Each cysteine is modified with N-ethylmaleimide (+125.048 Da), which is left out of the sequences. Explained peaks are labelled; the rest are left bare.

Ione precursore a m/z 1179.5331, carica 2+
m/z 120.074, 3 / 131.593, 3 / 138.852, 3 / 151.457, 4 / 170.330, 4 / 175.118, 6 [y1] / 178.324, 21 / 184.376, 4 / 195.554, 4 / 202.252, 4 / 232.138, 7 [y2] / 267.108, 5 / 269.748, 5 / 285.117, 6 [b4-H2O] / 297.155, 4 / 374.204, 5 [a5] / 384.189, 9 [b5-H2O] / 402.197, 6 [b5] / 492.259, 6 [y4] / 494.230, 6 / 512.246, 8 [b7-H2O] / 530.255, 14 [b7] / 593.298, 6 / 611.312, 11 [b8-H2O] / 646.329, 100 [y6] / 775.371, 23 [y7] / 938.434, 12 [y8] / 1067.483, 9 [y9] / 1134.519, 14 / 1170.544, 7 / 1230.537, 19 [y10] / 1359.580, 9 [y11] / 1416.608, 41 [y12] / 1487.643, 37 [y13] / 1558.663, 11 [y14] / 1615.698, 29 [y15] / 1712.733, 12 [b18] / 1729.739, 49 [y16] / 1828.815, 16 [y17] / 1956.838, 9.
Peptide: GASSVGAVNGAAGEYEYEPGPYGR (prob. 90%)
Mods: none
Elemental formula: C102H148N28O37
Backbone bonds with an ion: 16 of 23
Order not shown by the fragments: G1-V5, G6-A7, P19-G20, P21-Y22

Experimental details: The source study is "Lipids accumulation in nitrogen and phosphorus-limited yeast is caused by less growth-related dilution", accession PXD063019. The study's record names Yarrowia lipolytica and Rhodotorula toruloides. The sample: strain: IFO0880; material: cells; method: label-free data-dependent acquisition, Orbitrap Fusion Lumos. Protein digestion was performed with trypsin. The method of fragmentation was HCD.